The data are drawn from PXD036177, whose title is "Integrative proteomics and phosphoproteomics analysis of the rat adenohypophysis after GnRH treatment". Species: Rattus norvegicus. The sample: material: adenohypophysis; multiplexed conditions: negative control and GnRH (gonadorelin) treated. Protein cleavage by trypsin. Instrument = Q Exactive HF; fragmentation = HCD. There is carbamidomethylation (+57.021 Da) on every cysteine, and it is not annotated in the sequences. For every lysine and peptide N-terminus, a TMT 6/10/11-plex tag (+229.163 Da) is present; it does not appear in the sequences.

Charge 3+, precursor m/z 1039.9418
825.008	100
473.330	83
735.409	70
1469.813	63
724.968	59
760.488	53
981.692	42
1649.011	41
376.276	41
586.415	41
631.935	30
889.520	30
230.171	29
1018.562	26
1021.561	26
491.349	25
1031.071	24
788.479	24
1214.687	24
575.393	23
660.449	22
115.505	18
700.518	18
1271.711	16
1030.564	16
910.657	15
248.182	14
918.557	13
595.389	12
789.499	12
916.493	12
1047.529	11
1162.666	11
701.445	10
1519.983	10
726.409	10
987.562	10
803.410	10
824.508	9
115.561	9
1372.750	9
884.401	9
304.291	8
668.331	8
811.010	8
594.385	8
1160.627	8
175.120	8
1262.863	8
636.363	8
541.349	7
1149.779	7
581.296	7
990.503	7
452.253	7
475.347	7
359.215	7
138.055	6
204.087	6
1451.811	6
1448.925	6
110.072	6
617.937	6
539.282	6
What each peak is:
m/z 376.276: y(1)
m/z 473.330: y(2)
m/z 586.415: y(3)
m/z 701.445: y(4)
m/z 788.479: y(5)
m/z 889.520: y(6)
m/z 1018.562: y(7)
m/z 1214.687: y(9)
m/z 1271.711: y(10)
m/z 636.363: y(10)^2+
m/z 1372.750: y(11)
m/z 1469.813: y(12)
m/z 735.409: y(12)^2+
m/z 700.518: b(2)
m/z 910.657: b(4)
m/z 981.692: b(5)
m/z 491.349: b(5)^2+
m/z 1149.779: b(7)
m/z 575.393: b(7)^2+
m/z 1262.863: b(8)
m/z 631.935: b(8)^2+
m/z 660.449: b(9)^2+
m/z 1448.925: b(10)
m/z 724.968: b(10)^2+
m/z 1519.983: b(11)
m/z 760.488: b(11)^2+
m/z 1649.011: b(12)
m/z 825.008: b(12)^2+
m/z 1451.811: y(12)-18
m/z 726.409: y(12)-18^2+
m/z 452.253: int. PTGPV
m/z 539.282: int. PALGEA
m/z 581.296: int. PTGPVE
m/z 230.171: tag ion
Match: KLPLAPALGEAEPTGPVETSDLPK, confident, 99%
Formula: C133[13C]12H240N29[15N]3O42; Precursor mass error: +3.0 ppm; Intensity explained: 75%; Source protein: Cyclin-K (Ccnk, A1L1L5); Location: 384-407; Measured neutral mass: 3116.804 Da